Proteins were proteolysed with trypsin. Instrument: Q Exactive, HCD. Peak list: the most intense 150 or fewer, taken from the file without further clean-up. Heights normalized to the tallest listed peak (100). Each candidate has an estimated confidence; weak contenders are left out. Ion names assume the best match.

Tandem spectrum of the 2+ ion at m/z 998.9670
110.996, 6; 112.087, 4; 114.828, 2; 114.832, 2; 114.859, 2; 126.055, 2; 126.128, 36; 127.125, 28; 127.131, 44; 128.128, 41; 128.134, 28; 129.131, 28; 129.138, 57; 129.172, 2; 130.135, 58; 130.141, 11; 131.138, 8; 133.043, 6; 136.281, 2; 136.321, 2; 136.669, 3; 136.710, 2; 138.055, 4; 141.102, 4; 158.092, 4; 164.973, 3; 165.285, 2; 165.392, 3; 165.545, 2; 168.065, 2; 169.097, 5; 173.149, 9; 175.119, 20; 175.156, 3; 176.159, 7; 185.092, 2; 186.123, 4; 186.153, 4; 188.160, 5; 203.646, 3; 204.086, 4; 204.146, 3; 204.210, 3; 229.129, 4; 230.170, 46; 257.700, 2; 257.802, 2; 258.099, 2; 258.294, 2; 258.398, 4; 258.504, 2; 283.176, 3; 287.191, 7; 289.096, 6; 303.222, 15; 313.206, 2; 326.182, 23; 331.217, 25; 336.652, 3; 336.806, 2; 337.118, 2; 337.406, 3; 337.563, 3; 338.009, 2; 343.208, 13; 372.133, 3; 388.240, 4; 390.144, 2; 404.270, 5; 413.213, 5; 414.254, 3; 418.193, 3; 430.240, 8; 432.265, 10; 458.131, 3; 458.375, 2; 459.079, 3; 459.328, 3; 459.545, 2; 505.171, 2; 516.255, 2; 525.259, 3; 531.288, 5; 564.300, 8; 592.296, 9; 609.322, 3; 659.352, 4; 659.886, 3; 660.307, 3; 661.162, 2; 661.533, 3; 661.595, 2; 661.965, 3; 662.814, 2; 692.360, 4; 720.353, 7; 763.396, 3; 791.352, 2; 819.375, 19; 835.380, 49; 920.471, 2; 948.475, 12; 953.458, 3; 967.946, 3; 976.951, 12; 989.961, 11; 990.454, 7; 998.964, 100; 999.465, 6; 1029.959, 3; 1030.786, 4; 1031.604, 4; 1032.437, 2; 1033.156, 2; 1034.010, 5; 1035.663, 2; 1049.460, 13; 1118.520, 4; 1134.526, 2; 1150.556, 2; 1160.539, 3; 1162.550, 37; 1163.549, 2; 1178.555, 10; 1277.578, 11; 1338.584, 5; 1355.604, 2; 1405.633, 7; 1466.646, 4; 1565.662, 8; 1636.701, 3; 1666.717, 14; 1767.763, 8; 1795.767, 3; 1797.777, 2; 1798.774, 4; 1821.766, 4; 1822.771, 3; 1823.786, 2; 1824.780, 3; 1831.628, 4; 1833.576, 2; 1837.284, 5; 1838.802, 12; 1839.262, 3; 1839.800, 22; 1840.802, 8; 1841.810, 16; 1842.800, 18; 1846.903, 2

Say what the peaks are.
175.119 is y1 +R, 343.208 is y3 +PA, 430.240 is y4 +S, 531.288 is y5 +T, 659.352 is y6 +Q, 819.375 is y7 +C[Carbamidomethyl], 1049.460 is y9 +TE, 1162.550 is y10 +I, 1277.578 is y11 +D, 1405.633 is y12 +Q, 1565.662 is y13 +C[Carbamidomethyl], 1666.717 is y14 +T, 331.217 is b1 +[TMT6plex]-T, 432.265 is b2 +T, 592.296 is b3 +C[Carbamidomethyl], 720.353 is b4 +Q, 835.380 is b5 +D, 1178.555 is b8 +ITE, 1338.584 is b9 +C[Carbamidomethyl], 1466.646 is b10 +Q, 158.092 is y1-17, 229.129 is y2-17, 326.182 is y3-17, 413.213 is y4-17, 1032.437 is y9-17, 414.254 is b2-18, 1160.539 is b8-18, 1636.701 is b12-18, 303.222 is a1, 404.270 is a2, 564.300 is a3, 692.360 is a4, 1150.556 is a8, 989.961 is parent-18^2, 998.964 is parent^2, 141.102 is int PA-28, 169.097 is int PA, 185.092 is int SP, 289.096 is int C[Carbamidomethyl]Q, 372.133 is int TC[Carbamidomethyl]Q-18, 390.144 is int TC[Carbamidomethyl]Q, 505.171 is int TC[Carbamidomethyl]QD, 112.087 is immonium R-17, 133.043 is immonium C(cam), 230.170 is intact tag, 126.128 is reporter ion, 127.125 is reporter ion, 127.131 is reporter ion, 128.128 is reporter ion, 128.134 is reporter ion, 129.131 is reporter ion, 129.138 is reporter ion, 130.135 is reporter ion, 130.141 is reporter ion, 131.138 is reporter ion, 990.454 is parent-18^2 13C, 999.465 is parent^2 13C, 1163.549 is y10 13C

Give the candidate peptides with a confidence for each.
[TMT6plex]-TTC[Carbamidomethyl]QDITEC[Carbamidomethyl]QTSPAR 99%

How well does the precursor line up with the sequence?
The m/z calculates to 998.9669, so the error is +0.1 ppm.

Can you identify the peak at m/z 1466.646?
The annotation at m/z 1466.646 is b10, which stands for the first 10 residues (TTCQDITECQ), charge 1+.